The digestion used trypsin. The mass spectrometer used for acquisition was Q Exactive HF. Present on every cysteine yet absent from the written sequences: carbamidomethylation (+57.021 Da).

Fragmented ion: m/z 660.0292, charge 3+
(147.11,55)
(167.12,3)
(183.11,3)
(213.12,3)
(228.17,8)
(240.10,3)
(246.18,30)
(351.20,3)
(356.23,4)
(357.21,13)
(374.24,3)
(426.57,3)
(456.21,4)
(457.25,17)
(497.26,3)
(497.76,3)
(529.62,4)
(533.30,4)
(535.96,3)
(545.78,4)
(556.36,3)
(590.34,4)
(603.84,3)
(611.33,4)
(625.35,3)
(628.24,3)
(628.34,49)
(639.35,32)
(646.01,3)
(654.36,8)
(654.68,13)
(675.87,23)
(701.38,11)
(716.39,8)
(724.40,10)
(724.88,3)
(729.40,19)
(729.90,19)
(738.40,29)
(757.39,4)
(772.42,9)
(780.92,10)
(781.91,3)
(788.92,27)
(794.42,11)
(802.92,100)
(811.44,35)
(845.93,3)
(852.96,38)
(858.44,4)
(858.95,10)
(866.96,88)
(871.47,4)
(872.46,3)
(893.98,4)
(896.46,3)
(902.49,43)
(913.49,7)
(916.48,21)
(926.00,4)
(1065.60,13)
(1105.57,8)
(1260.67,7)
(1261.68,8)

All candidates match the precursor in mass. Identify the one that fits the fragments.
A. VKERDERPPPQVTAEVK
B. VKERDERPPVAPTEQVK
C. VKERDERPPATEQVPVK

Chosen: B (VKERDERPPVAPTEQVK).

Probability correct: 0.99
Annotation:
802.92,b14(2+)
866.96,b15(2+)
147.11,y1
628.34,b5
811.44,y14(2+)
639.35,b11(2+)
246.18,y2
738.40,b13(2+)
675.87,y12(2+)
916.48,b16(2+)
729.90,b13-H2O(2+)+i
729.40,b13-H2O(2+)
457.25,b7(2+)
1065.60,y10
357.21,b3
701.38,y6
794.42,b14-NH3(2+)
772.42,y7
654.36,precursor-NH3(3+)
228.17,b2
1261.68,b11-NH3+i
1260.67,b11-NH3
913.49,b7
533.30,y10(2+)
858.44,b15-NH3(2+)
356.23,y3-H2O
456.21,int(PTEQ)
757.39,b6
545.78,b9-NH3(2+)
497.76,b8-NH3(2+)+i
497.26,b8-NH3(2+)
896.46,b7-NH3
374.24,y3
724.88,y13-NH3(2+)
603.84,b10(2+)
351.20,y6(2+)